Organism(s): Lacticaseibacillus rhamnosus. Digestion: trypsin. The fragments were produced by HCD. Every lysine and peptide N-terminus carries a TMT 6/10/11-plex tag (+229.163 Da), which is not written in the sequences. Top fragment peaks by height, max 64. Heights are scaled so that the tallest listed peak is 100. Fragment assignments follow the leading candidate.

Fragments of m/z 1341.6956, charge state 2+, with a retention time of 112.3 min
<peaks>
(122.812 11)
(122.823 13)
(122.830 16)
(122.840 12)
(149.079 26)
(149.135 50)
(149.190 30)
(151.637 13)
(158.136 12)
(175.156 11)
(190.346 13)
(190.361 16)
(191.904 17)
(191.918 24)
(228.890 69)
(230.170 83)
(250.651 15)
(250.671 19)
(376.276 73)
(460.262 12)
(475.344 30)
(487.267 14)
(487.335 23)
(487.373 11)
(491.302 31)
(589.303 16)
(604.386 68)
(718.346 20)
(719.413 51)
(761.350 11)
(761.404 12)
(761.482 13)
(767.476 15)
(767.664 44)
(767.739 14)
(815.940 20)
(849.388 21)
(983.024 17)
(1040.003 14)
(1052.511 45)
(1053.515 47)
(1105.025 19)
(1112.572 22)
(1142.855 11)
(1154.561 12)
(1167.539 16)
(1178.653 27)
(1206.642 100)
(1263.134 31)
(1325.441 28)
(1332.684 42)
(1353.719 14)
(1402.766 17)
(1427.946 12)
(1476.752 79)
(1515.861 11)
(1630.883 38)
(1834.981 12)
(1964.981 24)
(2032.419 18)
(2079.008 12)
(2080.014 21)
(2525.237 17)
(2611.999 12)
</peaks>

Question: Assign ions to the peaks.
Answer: 376.276 is y1+ +K | 475.344 is y2+ +V | 604.386 is y3+ +E | 719.413 is y4+ +D | 1052.511 is y7+ +MSD | 1167.539 is y8+ +D | 1476.752 is y11+ +PVL | 983.024 is y13++ +MK | 460.262 is b2+ +TE | 589.303 is b3+ +E | 718.346 is b4+ +E | 849.388 is b5+ +M | 1206.642 is b6+ +K | 1402.766 is b8+ +PV | 1515.861 is b9+ +L | 1630.883 is b10+ +D | 815.940 is b10++ | 2079.008 is b14+ | 1040.003 is b14++ | 1178.653 is a6+ | 1332.684 is p-H2O++ | 230.170 is tag ion | 1053.515 is y7+ iso1 | 2080.014 is b14+ iso1

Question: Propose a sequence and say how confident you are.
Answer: {"TEEEMKPVLDMSDDEVK": 0.99}

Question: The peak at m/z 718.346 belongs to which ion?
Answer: The peak at m/z 718.346 is b4+: the first 4 residues (TEEE), charge 1+.